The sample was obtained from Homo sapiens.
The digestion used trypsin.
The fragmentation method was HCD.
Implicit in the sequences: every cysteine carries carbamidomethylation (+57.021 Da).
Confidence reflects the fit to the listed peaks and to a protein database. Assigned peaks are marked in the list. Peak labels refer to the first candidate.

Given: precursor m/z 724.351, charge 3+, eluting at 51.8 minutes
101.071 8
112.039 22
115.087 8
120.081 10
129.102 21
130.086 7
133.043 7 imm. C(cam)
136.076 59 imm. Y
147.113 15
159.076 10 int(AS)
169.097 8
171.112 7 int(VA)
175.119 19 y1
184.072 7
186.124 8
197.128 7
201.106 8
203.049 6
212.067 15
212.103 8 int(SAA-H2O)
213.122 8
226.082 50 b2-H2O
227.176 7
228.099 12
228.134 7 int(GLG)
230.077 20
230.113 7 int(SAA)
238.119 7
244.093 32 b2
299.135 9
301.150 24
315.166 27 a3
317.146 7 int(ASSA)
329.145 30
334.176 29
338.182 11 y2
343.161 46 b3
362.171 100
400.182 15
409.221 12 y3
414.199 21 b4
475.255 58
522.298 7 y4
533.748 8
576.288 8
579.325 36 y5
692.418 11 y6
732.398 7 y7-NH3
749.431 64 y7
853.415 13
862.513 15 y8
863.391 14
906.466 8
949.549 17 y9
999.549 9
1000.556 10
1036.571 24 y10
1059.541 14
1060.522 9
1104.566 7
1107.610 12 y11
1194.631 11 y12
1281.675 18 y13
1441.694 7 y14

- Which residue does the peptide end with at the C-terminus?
  R, arginine.

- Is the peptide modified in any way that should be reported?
  Yes, acetylation on the N-terminus.

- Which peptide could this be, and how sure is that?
  - (ac)-SNVASSAACSSASSLGLGLAYR [0.99]